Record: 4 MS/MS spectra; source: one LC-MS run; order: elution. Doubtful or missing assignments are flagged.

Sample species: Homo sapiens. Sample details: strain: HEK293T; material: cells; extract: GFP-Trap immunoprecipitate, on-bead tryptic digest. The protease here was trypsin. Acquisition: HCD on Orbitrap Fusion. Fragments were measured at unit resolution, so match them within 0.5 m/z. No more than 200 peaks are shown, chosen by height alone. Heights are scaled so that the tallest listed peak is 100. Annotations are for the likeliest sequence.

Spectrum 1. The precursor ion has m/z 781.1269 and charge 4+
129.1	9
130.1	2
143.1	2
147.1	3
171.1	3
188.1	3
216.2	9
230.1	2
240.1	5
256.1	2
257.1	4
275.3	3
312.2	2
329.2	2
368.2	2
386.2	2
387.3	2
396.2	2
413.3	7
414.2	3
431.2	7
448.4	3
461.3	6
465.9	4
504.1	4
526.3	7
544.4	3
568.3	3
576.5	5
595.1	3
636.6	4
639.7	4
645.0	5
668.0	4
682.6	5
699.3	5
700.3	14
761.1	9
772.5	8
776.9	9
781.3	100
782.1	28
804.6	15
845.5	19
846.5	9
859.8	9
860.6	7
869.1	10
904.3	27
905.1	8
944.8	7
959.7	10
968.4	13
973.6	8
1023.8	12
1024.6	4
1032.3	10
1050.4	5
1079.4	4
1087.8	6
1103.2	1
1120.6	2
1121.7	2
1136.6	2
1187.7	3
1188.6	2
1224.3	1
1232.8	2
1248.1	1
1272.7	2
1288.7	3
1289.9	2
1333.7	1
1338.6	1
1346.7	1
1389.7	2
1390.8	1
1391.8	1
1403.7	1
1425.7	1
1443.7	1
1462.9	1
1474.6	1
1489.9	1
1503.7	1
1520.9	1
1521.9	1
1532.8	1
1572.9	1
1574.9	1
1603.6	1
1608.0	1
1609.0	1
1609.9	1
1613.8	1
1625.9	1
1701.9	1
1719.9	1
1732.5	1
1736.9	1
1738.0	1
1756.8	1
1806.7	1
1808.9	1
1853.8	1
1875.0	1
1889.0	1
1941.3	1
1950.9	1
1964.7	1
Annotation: y1-H2O = 129.1, y1 = 147.1, a2 = 188.1, b2 = 216.2, y2 = 275.3, b3-H2O = 312.2, b4-H2O = 413.3, b4 = 431.2, y3 = 461.3, b9^2+ = 465.9, b5-H2O = 526.3, b5 = 544.4, y4 = 576.5, y11^2+ = 645.0, y13^2+ = 761.1, b7 = 772.5, parent-H2O^4+ = 776.9, y14^2+ = 804.6, y7 = 845.5, y7 isotope = 846.5, y15^2+ = 869.1, y16^2+ = 904.3, y17-H2O^2+ or b18-NH3^2+ = 959.7, b18^2+ or y17^2+ = 968.4, y8 = 973.6, y18-H2O^2+ = 1023.8, y18^2+ = 1032.3, y19-H2O^2+ = 1087.8, y10 = 1187.7, y10 isotope = 1188.6, y22^2+ = 1232.8, y11 = 1288.7, y12 = 1389.7, y12 isotope = 1390.8, y13 = 1520.9, y13 isotope = 1521.9, y14 = 1608.0, y14 isotope = 1609.0, y15 = 1736.9, y15 isotope = 1738.0
Interpretation: NTNTINNGTQQQAQ(+0.98)SMTTTIKPGDDWKK
Match probability: 65%
Alternative assignments: NTNTINN(+0.98)GTQQQAQSMTTTIKPGDDWKK (confidence 15%); NTNTINNGTQQQ(+0.98)AQSMTTTIKPGDDWKK (confidence 5%)
Too few site-determining ions to place the modification firmly.
Taxon: Homo sapiens

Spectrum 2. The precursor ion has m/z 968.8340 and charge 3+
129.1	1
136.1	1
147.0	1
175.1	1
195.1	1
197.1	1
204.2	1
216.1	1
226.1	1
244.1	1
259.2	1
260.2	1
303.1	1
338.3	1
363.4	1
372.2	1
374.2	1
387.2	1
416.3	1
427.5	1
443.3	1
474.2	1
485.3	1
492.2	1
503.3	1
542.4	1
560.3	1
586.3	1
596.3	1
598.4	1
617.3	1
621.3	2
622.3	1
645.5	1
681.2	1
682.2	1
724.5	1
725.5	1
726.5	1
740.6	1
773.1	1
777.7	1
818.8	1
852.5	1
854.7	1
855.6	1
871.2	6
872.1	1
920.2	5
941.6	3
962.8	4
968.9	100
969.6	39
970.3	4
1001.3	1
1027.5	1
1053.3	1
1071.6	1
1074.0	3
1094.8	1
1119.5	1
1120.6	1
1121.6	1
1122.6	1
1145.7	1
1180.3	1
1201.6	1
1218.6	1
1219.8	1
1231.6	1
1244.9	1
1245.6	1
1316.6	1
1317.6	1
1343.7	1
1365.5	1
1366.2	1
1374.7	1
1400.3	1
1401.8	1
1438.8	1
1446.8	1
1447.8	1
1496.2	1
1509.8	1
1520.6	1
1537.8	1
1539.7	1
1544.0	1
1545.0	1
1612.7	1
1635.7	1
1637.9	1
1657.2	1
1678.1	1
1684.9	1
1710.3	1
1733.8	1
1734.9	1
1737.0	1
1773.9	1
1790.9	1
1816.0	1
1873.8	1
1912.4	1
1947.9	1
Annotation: imm(Y) = 136.1, y1 = 175.1, y2 = 303.1, y3 = 416.3, b7 = 598.4, b13^2+ = 617.3, b14^2+ = 681.2, b9 = 854.7, y8 = 941.6, parent-H2O^3+ = 962.8, b24^2+ = 1180.3, y10 = 1201.6, y22^2+ = 1231.6, b25^2+ = 1244.9, b27^2+ = 1365.5, y13 = 1446.8, y13 isotope = 1447.8, y14 = 1544.0
Interpretation: GGGGGRRQQPPLAQPSASPYPEAVELQR selected as M+1
Match probability: 98%
Taxon: Homo sapiens

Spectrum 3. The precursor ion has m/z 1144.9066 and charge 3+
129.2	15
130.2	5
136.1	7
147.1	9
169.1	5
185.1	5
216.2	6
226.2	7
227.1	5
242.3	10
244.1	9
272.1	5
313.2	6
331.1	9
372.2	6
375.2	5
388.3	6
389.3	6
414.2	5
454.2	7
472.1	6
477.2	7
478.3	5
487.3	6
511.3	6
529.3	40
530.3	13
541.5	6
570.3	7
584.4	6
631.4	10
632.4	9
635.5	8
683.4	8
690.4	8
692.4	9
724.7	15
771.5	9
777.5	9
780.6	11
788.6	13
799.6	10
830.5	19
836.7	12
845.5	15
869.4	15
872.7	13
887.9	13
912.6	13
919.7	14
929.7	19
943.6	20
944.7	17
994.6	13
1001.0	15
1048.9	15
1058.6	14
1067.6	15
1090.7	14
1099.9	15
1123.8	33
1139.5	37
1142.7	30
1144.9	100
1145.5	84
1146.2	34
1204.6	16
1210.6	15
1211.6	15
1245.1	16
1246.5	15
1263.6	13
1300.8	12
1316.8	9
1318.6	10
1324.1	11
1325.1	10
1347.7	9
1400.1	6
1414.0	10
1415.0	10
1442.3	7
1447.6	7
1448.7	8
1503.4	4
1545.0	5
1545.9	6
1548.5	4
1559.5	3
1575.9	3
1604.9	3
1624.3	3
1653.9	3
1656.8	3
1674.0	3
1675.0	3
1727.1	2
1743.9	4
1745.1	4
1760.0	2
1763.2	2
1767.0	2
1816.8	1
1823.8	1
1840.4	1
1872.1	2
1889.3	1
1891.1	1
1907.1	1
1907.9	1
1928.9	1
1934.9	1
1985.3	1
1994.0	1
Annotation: a1 or y1-H2O = 129.2, y1 = 147.1, y3 = 388.3, b4 = 414.2, b5-H2O = 511.3, b5 = 529.3, b5 isotope = 530.3, y5 = 631.4, b7 = 683.4, b13^2+ = 724.7, b14^2+ = 788.6, b8 = 830.5, y15^2+ = 872.7, y8-NH3 = 912.6, y8 = 929.7, b9 = 943.6, b18-H2O^2+ or y26-H2O^3+ = 1001.0, b10 = 1090.7, b11 = 1204.6, y21^2+ = 1245.1, b12 = 1318.6, y12 = 1414.0, y12 isotope = 1415.0, b13 = 1447.6, b13 isotope = 1448.7, y13 = 1545.0, y13 isotope = 1545.9, b14 = 1575.9, y15 = 1743.9, b16 = 1760.0, y17 = 1985.3
Interpretation: RGAEDPGFIFNNEQLAQMNEQLAQVNELKK selected as M+1
Match probability: 99%
Taxon: Homo sapiens

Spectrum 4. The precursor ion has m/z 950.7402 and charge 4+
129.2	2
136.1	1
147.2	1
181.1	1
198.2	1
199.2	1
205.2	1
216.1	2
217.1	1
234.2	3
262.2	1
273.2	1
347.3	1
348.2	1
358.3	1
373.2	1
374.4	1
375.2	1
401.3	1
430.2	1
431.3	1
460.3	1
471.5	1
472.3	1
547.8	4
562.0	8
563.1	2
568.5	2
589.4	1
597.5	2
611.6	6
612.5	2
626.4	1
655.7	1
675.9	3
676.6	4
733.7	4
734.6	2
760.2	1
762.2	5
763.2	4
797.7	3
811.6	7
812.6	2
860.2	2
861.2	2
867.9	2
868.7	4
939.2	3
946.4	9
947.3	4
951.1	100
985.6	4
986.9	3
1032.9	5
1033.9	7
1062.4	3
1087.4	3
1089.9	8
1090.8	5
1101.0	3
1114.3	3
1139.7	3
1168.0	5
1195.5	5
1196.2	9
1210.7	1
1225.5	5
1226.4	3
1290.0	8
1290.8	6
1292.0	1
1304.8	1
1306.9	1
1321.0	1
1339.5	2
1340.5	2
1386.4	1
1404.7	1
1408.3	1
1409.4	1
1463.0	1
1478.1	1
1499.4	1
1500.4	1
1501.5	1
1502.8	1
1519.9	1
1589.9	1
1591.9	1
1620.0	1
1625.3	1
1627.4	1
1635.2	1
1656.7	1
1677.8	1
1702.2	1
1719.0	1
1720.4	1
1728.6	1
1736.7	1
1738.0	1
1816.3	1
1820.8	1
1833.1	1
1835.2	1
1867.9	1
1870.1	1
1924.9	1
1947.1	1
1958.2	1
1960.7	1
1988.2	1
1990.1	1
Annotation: y1-H2O = 129.2, y1 = 147.2, b2-H2O = 198.2, b2-NH3 = 199.2, b2 = 216.1, y2 = 234.2, b3 = 273.2, y3 = 347.3, a4 = 358.3, y4 = 460.3, b10^2+ = 562.0, b11^2+ = 611.6, b12^2+ = 675.9, y6 = 676.6, b13^2+ = 733.7, y21^3+ = 760.2, b14^2+ = 762.2, b15^2+ = 811.6, b16^2+ = 867.9, y26^3+ = 939.2, parent-H2O^4+ = 946.4, b9 = 985.6, y20^2+ = 1089.9, b31^3+ = 1114.3, y22^2+ = 1168.0, y33^3+ = 1195.5, y23^2+ = 1225.5, y24^2+ = 1290.0, y25^2+ = 1339.5, y15 = 1620.0
Interpretation: SQGLDSRLQHVEDGVLSMQVASARQTESLESLLSK selected as M+1
Match probability: 98%
Taxon: Homo sapiens